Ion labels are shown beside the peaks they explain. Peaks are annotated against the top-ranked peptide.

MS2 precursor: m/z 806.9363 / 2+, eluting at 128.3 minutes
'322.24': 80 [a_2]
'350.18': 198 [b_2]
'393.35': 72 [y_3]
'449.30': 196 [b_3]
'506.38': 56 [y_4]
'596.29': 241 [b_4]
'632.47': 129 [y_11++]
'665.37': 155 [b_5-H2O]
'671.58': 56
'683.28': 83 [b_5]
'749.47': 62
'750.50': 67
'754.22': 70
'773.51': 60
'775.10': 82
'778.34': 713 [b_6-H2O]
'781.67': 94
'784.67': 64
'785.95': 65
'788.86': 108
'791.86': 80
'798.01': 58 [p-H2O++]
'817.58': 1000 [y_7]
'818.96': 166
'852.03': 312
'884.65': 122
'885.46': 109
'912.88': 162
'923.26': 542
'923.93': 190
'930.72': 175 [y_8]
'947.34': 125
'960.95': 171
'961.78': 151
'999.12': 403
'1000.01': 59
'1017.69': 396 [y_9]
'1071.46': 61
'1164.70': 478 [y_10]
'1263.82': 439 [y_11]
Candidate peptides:
1. [Carbamidomethyl]-YEVM[Oxidation]SIPTLIVFK (weak)
2. YE[Carbamidomethyl]VM[Oxidation]SIPTLIVFK (very weak)
These differ only in where the modification sits.

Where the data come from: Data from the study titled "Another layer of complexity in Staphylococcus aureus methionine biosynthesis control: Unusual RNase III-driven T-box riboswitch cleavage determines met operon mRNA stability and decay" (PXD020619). The sample comes from Staphylococcus aureus subsp. aureus str. Newman. The sample: strain: Newman; material: cells; medium: chemically defined medium without methionine; treatment: methionine addition after methionine deprivation; dose: 10 mM methionine; time: 60 min after methionine addition; method: Orbitrap Elite, label-free. For digestion, trypsin was used. MS/MS fragmentation: CID. The fragment scans are low resolution (about ±0.5 m/z).